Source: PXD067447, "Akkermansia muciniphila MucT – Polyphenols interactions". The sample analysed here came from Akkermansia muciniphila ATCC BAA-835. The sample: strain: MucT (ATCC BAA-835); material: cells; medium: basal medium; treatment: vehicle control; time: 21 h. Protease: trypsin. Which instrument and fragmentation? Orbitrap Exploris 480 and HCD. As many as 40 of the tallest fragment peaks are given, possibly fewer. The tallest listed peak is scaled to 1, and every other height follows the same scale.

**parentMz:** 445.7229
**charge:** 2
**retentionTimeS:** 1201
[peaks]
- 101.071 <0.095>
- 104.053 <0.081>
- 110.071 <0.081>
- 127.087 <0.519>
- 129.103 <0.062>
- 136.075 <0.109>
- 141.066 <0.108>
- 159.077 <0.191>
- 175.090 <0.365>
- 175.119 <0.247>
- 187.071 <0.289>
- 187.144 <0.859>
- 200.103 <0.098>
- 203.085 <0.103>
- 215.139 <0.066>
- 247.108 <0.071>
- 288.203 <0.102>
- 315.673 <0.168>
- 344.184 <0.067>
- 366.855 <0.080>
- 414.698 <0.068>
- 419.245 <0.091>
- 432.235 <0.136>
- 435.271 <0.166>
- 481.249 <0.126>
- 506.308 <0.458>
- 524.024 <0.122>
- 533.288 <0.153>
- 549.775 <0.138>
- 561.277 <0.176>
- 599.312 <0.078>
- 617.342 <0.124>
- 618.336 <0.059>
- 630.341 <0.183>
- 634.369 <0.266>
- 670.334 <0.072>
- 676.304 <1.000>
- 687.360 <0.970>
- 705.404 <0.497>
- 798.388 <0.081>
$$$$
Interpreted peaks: 104.05 [imm(M)] | 175.09 [a2] | 175.12 [y1] | 203.09 [b2] | 288.20 [y2] | 315.67 [y5++] | 344.18 [y6++] | 419.25 [y3] | 533.29 [y4] | 630.34 [y5] | 670.33 [y6-NH3] | 687.36 [y6]
Putative peptide: AMGPNMLR via the M+1 peak - 90% or TIDEWAR - 10%
More than one peptide fits the precursor and some of the fragments.
Modified residues: none; Matched intensity: 30%; Observed mass: 889.431 Da (M+1 peak); Stretches of unproven order: A1-M2
Probable co-eluting peptide: GEAQAFLR (2+, m/z 446.24): 187.07 [b2] | 435.27 [y3] | 506.31 [y4] | 634.37 [y5] | 705.40 [y6]